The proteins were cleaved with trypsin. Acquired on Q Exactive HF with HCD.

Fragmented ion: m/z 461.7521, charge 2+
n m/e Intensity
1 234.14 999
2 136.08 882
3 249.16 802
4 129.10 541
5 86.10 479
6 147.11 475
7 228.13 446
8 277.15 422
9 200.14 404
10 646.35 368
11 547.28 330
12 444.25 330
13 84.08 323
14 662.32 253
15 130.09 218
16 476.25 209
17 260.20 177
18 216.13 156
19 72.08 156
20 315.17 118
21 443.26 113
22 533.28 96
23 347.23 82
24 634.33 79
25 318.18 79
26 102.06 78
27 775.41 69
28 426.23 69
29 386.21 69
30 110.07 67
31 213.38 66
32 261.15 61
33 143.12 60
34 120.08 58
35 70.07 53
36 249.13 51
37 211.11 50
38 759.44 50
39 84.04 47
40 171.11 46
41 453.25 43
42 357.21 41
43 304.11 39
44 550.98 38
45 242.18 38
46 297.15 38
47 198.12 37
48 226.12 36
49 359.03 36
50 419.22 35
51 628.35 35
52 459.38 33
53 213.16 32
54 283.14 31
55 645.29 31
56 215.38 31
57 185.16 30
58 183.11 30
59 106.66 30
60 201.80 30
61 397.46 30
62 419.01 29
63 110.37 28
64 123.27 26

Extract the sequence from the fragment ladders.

For precursor m/z 461.7521 and charge 2+: neutral mass 921.490 Da.

y ions read from the C-terminal end; the starting point is water plus a proton (19.018):
y1 147.11: +128.09 = K
y2 261.15: +114.04 = N
y3 318.18: +57.03 = G
y4 419.22: +101.04 = T
y5 476.25: +57.03 = G
y6 547.28: +71.03 = A
y7 646.35: +99.07 = V
y8 759.44: +113.09 = L/I
Gap from the last y ion to MH+: 163.06 = Y

The matched peptide is YLVAGTGNK, calculated mass 921.492 Da. The mass differences alone cannot distinguish L from I.

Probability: 0.99
Explained peaks:
y1: 147.11
y2: 261.15
y3: 318.18
y4: 419.22
y5: 476.25
y6: 547.28
y7: 646.35
y8: 759.44
b2: 277.15
y1-H2O: 129.10
y1-NH3: 130.09
y7-NH3 2+: 315.17
a2: 249.16
internal VA-CO: 143.12
internal VA: 171.11
internal LV-CO: 185.16
internal LV: 213.16
internal VAG: 228.13
imm V: 72.08
imm K-NH3: 84.08
imm L/I: 86.10
imm Y: 136.08